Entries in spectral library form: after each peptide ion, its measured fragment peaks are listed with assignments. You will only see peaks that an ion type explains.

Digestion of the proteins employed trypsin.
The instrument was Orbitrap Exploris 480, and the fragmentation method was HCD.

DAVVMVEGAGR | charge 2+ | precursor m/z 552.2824
104.05 2 "imm. M", 159.08 12 "a2", 171.15 6 "internal VV-CO", 175.12 4 "y1",
187.07 46 "b2", 199.15 8 "internal VV", 203.12 7 "internal VM-CO", 231.12 6 "internal VM",
232.14 3 "y2", 258.15 5 "a3", 286.14 60 "b3", 303.18 2 "y3",
343.17 2 "y4-NH3", 360.20 22 "y4", 385.21 17 "b4", 417.18 4 "internal MVEG",
471.23 3 "y5-H2O", 489.24 28 "y5", 516.25 5 "b5", 571.29 3 "y6-NH3",
588.31 53 "y6", 719.35 100 "y7", 818.42 79 "y8", 917.49 8 "y9"
Estimated probability: 99%

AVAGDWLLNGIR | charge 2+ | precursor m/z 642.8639
129.07 3 "internal AG", 143.12 100 "a2", 159.09 10 "imm. W", 171.11 73 "b2",
173.06 2 "internal GD", 175.12 11 "y1", 242.15 8 "b3", 244.10 9 "internal AGD",
288.21 2 "y2", 300.17 3 "internal WL", 343.16 3 "internal VAGD", 345.23 10 "y3",
359.14 4 "internal GDW", 414.20 5 "b5", 427.75 4 "y7-NH3++", 442.25 3 "y4-NH3",
459.27 23 "y4", 572.36 52 "y5", 633.86 2 "prec-H2O++", 685.44 40 "y6",
854.49 3 "y7-NH3", 871.52 46 "y7", 986.55 17 "y8", 1026.54 3 "y9-NH3",
1043.57 51 "y9", 1097.59 5 "y10-NH3", 1114.61 99 "y10"
Estimated probability: 99%

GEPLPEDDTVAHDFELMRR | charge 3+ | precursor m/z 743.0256
102.06 2 "imm. E", 104.05 2 "imm. M", 110.07 3 "imm. H", 120.08 9 "imm. F",
159.08 8 "a2", 175.12 6 "y1", 183.15 35 "internal PL-CO", 187.07 7 "b2",
199.11 3 "internal EP-CO", 211.15 11 "internal PL", 227.10 4 "internal EP", 256.13 2 "a3",
284.13 12 "b3", 342.13 2 "internal PED", 369.22 4 "a4", 397.21 3 "b4",
426.23 2 "y6++", 457.16 2 "internal PEDD", 587.80 2 "y9++", 687.86 10 "y11++",
745.37 10 "y12++", 802.88 10 "y13++", 851.46 7 "y6", 867.40 11 "y14++",
906.92 2 "y15-H2O++", 907.42 8 "y15-NH3++", 915.93 100 "y15++", 963.96 2 "y16-NH3++",
972.47 4 "y16++", 1021.00 14 "y17++", 1174.58 2 "y9"
Estimated probability: 99%

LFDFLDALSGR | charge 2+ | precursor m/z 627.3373
120.08 53 "imm. F", 233.17 90 "a2", 261.16 27 "b2", 319.17 30 "y3",
376.19 53 "b3", 503.29 43 "y5", 618.33 53 "y6", 731.42 39 "y7",
878.48 56 "y8", 993.51 100 "y9"
Estimated probability: 99%